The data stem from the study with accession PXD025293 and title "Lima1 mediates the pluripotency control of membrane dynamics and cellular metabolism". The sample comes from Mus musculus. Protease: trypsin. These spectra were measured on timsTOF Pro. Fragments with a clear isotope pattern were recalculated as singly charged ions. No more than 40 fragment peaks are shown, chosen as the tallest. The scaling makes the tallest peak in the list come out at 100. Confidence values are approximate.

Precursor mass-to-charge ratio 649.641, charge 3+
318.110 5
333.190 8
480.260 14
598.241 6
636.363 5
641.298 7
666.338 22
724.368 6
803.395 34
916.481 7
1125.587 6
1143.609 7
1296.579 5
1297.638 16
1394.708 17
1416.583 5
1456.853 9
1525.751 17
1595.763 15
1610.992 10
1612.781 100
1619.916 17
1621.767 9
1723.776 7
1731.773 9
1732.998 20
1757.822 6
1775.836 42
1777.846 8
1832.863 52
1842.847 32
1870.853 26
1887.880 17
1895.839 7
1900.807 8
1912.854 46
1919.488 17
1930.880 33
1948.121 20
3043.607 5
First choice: NGYSMNHQVIHWFWK 0.99
Share of listed intensity explained: 50%; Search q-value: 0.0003; Protein's organism: Mus musculus; Neutral mass: 1945.901 Da
Matched peaks: 333.190 is y2, 480.260 is y3, 666.338 is y4, 803.395 is y5, 916.481 is y6, 1143.609 is y8, 1394.708 is y10, 1525.751 is y11, 1612.781 is y12, 1775.836 is y13, 1832.863 is y14, 641.298 is b11++, 1595.763 is y12-NH3, 1757.822 is y13-H2O, 318.110 is b3-NH3